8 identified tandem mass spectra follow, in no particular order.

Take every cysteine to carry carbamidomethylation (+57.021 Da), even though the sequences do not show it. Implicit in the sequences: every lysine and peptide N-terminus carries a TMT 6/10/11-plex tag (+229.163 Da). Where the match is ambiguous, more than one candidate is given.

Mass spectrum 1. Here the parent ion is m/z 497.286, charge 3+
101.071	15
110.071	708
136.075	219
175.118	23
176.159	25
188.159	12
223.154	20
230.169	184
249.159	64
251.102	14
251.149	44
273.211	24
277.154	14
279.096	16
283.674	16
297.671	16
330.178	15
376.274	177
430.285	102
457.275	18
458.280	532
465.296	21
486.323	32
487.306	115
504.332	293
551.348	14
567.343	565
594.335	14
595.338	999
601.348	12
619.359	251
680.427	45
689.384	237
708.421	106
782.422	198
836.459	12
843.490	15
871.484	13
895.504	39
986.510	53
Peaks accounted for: y1+ +K at 376.27 | y2+ +Q at 504.33 | y3+ +D at 619.36 | y4+ +Y at 782.42 | y5+ +L at 895.50 | b2+ +DL at 458.28 | b3+ +H at 595.34 | b4+ +L at 708.42 | b5+ +Y at 871.48 | b6+ +D at 986.51 | y2-H2O+ at 486.32 | y2-NH3+ at 487.31 | y3-H2O+ at 601.35 | a2+ at 430.29 | a3+ at 567.34 | a4+ at 680.43 | a5+ at 843.49 | internal LH-CO at 223.15 | internal LY-CO at 249.16 | internal YD-CO at 251.10 | internal LH at 251.15 | internal LY at 277.15 | internal YD at 279.10 | imm Q at 101.07 | imm H at 110.07 | imm Y at 136.08 | cleaved tag at 230.17
Sequence: DLHLYDQK [99%]

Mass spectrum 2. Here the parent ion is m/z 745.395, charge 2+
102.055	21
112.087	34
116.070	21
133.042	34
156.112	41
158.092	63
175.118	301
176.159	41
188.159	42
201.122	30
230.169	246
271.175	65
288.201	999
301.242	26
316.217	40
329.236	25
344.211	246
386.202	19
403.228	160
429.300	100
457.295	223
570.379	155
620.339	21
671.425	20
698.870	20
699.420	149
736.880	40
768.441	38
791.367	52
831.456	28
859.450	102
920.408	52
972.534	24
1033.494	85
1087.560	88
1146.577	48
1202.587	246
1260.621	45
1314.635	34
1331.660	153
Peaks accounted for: y1+ +R at 175.12 | y2+ +L at 288.20 | y3+ +D at 403.23 | y6+ +CID at 791.37 | y7+ +E at 920.41 | y8+ +I at 1033.49 | y9+ +I at 1146.58 | b1+ +N at 344.21 | b2+ +I at 457.30 | b3+ +I at 570.38 | b4+ +E at 699.42 | b5+ +C at 859.45 | b6+ +I at 972.53 | b7+ +D at 1087.56 | b8+ +D at 1202.59 | y1-NH3+ at 158.09 | y2-NH3+ at 271.18 | y3-NH3+ at 386.20 | a1+ at 316.22 | a2+ at 429.30 | a4+ at 671.43 | a5+ at 831.46 | prec-NH3++ at 736.88 | imm E at 102.06 | imm R-NH3 at 112.09 | imm C(cam) at 133.04 | cleaved tag at 230.17
Sequence: NIIECIDDLR [99%]

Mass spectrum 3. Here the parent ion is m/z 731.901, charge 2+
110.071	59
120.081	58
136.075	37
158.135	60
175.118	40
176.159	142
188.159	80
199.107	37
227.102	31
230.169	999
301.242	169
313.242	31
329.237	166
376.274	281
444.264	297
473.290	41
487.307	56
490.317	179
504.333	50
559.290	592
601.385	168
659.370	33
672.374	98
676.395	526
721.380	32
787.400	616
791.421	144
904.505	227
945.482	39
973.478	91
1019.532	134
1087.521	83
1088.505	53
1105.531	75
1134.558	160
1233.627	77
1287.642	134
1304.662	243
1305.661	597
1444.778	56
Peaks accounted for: y1+ +K at 376.27 | y2+ +N at 490.32 | y3+ +W at 676.40 | y4+ +D at 791.42 | y5+ +I at 904.51 | y6+ +D at 1019.53 | y7+ +D at 1134.56 | b1+ +V at 329.24 | b2+ +D at 444.26 | b3+ +D at 559.29 | b4+ +I at 672.37 | b5+ +D at 787.40 | b6+ +W at 973.48 | b7+ +N at 1087.52 | y2-NH3+ at 473.29 | y3-NH3+ at 659.37 | a1+ at 301.24 | a6+ at 945.48 | cleaved tag at 230.17
Sequence: VDDIDWNK [99%]

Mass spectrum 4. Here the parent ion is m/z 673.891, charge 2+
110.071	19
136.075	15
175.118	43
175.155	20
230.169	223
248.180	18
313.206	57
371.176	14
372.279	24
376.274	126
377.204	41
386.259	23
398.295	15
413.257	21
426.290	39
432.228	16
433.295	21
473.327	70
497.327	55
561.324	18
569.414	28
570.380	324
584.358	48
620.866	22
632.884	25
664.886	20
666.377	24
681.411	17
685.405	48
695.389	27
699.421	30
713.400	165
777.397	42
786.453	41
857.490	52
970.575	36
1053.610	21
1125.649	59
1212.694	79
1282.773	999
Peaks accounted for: y1+ +K at 376.27 | y2+ +P at 473.33 | y3+ +P at 570.38 | y4+ +E at 699.42 | y5+ +S at 786.45 | y6+ +A at 857.49 | y7+ +L at 970.58 | b1+ +M[Oxidation] at 377.20 | b3+ +LA at 561.32 | b5+ +SE at 777.40 | y4-H2O+ at 681.41 | b2-CH4SO+ at 426.29 | b3-CH4SO+ at 497.33 | b4-CH4SO+ at 584.36 | b5-CH4SO+ at 713.40 | prec-H2O++ at 664.89 | cleaved tag at 230.17
Sequence: M[Oxidation]LASEPPK [99%]

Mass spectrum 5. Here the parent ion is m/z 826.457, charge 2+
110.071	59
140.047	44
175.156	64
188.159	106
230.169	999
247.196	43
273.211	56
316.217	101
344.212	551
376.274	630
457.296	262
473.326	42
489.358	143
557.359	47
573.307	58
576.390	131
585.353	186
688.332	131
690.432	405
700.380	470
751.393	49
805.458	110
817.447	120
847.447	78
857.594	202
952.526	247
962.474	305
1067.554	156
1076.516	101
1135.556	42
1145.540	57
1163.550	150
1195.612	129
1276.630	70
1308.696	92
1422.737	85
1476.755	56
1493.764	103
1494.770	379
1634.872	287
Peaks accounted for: y1+ +K at 376.27 | y2+ +I at 489.36 | y3+ +S at 576.39 | y4+ +N at 690.43 | y5+ +D at 805.46 | y6+ +F at 952.53 | y7+ +D at 1067.55 | y8+ +Q at 1195.61 | y9+ +I at 1308.70 | b1+ +N at 344.21 | b2+ +I at 457.30 | b3+ +Q at 585.35 | b4+ +D at 700.38 | b5+ +F at 847.45 | b6+ +D at 962.47 | b7+ +N at 1076.52 | b8+ +S at 1163.55 | b9+ +I at 1276.63 | b8-H2O+ at 1145.54 | a1+ at 316.22 | a3+ at 557.36 | a8+ at 1135.56 | prec-H2O++ at 817.45 | cleaved tag at 230.17
Sequence: NIQDFDNSIK [99%]

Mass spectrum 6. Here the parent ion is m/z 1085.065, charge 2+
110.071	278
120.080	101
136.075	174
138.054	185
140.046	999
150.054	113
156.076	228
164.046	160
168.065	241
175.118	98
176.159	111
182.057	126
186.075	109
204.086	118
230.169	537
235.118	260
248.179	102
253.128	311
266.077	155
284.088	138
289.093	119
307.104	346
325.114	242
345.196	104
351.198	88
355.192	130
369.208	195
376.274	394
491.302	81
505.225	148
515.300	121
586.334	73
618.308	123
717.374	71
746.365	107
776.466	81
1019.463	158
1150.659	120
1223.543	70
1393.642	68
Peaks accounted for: y1+ +K at 376.27 | y2+ +D at 491.30 | y5+ +TAL at 776.47 | y9+ at 1150.66 | b1+ +D at 345.20 | b2+ +C at 505.23 | b3+ +I at 618.31 | b4+ +Q at 746.37 | b7+ +GTD at 1019.46 | b9+ +GF at 1223.54 | b11+ +AV at 1393.64 | imm F at 120.08 | cleaved tag at 230.17
Sequence: DCIQGTDGFAVTALDK [99%]

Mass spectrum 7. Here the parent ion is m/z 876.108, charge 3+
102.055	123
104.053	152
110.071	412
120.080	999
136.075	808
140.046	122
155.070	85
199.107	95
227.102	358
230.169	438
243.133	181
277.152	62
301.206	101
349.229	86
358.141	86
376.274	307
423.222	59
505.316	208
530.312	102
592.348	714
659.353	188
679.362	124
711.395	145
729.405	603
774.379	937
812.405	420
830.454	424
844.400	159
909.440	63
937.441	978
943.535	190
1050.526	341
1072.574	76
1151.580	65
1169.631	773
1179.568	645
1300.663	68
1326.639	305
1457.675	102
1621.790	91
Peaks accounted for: y1+ +K at 376.27 | y2+ +E at 505.32 | y3+ +S at 592.35 | y4+ +H at 729.41 | y5+ +T at 830.45 | y6+ +L at 943.54 | y7+ +E at 1072.57 | y8+ +P at 1169.63 | y9+ +M at 1300.66 | b1+ +A at 301.21 | b3+ +TQ at 530.31 | b4+ +E at 659.35 | b5+ +D at 774.38 | b6+ +Y at 937.44 | b7+ +L at 1050.53 | b8+ +E at 1179.57 | b9+ +F at 1326.64 | b10+ +M at 1457.68 | y4-H2O+ at 711.40 | a8+ at 1151.58 | internal PE-CO at 199.11 | internal PE at 227.10 | internal LE at 243.13 | internal YL at 277.15 | internal MPE at 358.14 | imm E at 102.06 | imm M at 104.05 | imm H at 110.07 | imm F at 120.08 | imm Y at 136.08 | cleaved tag at 230.17
Sequence: ATQEDYLEFMPELTHSEK [99%]

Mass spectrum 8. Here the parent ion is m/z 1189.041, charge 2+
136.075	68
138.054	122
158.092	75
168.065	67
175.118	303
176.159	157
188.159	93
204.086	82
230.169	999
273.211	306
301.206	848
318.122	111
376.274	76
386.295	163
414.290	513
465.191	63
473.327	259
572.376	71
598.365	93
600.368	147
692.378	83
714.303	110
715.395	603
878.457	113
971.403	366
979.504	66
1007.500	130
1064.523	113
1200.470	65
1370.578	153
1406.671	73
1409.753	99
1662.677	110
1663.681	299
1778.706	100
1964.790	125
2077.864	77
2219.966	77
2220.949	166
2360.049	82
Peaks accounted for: y1+ +R at 175.12 | y5+ at 714.30 | y7+ +QE at 971.40 | y9+ +ND at 1200.47 | y11+ +GI at 1370.58 | y13+ +YE at 1662.68 | b1+ +A at 301.21 | b2+ +L at 414.29 | b3+ +W at 600.37 | b4+ +D at 715.40 | b5+ +Y at 878.46 | b6+ +E at 1007.50 | b7+ +G at 1064.52 | b10+ +IND at 1406.67 | y1-NH3+ at 158.09 | y2-NH3+ at 318.12 | y3-NH3+ at 465.19 | a1+ at 273.21 | a2+ at 386.30 | a3+ at 572.38 | a6+ at 979.50 | imm Y at 136.08 | cleaved tag at 230.17
Sequence: ALWDYEGINDQEMTFCR [99%]

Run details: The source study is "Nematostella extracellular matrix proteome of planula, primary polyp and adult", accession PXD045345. Sample organism: Nematostella vectensis. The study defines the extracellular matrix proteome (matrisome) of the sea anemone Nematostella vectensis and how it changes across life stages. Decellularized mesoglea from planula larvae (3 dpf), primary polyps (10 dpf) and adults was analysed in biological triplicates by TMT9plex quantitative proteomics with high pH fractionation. Digestion: trypsin. The instrument used was Q Exactive.